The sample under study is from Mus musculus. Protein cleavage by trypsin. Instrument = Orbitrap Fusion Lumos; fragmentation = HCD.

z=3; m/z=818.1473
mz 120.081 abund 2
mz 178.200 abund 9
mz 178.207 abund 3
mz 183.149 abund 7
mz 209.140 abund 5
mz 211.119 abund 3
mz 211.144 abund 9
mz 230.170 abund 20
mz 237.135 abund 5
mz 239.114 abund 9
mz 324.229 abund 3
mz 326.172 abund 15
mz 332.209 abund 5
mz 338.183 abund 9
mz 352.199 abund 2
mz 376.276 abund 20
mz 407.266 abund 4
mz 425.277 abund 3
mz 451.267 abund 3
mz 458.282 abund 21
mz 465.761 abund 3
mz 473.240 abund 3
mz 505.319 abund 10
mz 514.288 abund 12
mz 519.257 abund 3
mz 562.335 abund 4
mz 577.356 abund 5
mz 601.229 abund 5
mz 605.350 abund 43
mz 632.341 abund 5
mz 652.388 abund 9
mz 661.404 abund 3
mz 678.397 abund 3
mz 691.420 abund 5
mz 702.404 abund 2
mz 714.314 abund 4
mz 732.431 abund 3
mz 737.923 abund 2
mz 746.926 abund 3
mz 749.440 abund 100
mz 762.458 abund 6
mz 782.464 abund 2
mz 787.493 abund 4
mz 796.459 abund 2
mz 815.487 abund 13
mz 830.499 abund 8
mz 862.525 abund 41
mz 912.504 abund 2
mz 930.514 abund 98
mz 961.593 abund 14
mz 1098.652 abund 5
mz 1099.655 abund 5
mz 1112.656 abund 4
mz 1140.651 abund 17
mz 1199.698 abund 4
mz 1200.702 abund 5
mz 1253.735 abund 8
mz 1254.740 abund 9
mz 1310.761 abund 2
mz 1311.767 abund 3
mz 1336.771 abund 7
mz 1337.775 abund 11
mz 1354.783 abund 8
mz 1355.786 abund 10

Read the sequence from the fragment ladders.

Given a precursor m/z of 818.1473 and a charge of 3+, the neutral mass equals 2451.420 Da.

y ions in order from the C-terminus, measured from water plus a proton (19.018):
y1 376.276: +357.258 = K(+229.16)
y2 505.319: +129.043 = E
y3 652.388: +147.069 = F
y4 749.440: +97.052 = P
y5 862.525: +113.085 = L/I
y6 961.593: +99.068 = V
y7 1098.652: +137.059 = H
y8 1199.698: +101.046 = T
Intact peptide (MH+) less the final y ion: 1252.73 = an unassigned stretch

Beginning at a proton (1.007), read the b ions from the N-terminus:
b? 458.282: +457.275 = tentatively D + L/I, or E + V, or M + P, after taking off the terminal +229.16, order unknown
b? 605.350: +147.068 = F
b? 702.404: +97.054 = P
b? 815.487: +113.083 = L/I
b? 930.514: +115.027 = D
b? 1140.651: +210.137 = tentatively L/I + P, order unknown
b? 1253.735: +113.084 = L/I
b? 1354.783: +101.048 = T

The steps fix {457.275}FPLD{210.137}LTHVLPFEK(tmt), where a mass stands for residues that they leave open. Leu and Ile weigh the same, so both are written L.

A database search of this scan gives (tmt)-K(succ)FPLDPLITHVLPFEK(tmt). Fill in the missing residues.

Gap 457.275 -> (tmt)-K(succ) (457.274)
Gap 210.137 -> PL (210.137)
Peptide mass: 2451.418 Da (calculated).

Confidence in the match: fairly confident
Annotated peaks: y4 749.440, b5 930.514, b2 605.350, y5 862.525, b1 458.282, y1 376.276, whole tag 230.170, b7 1140.651, PLD internal 326.172, y6 961.593, b4 815.487, b6 2+ 514.288, b9-H2O M+1 1337.775, y2 505.319, b9 M+1 1355.786, TH internal 239.114, PL internal 211.144, THV internal 338.183, y3 652.388, b8 M+1 1254.740, b9 1354.783, b8 1253.735, PL-CO internal 183.149, b9-H2O 1336.771, y7 M+1 1099.655, a2 577.356, y7 1098.652, HV-CO internal 209.140, HV internal 237.135, y8 M+1 1200.702, a4 787.493, a7 1112.656, PLITH internal 562.335, y8 1199.698, TH-CO internal 211.119, FPLD internal 473.240, PLITHV internal 661.404, PLIT internal 425.277, ITHV internal 451.267, PLI internal 324.229, b5 2+ 465.761, imm(F) 120.081, b3 702.404, b5-H2O 912.504, ITH internal 352.199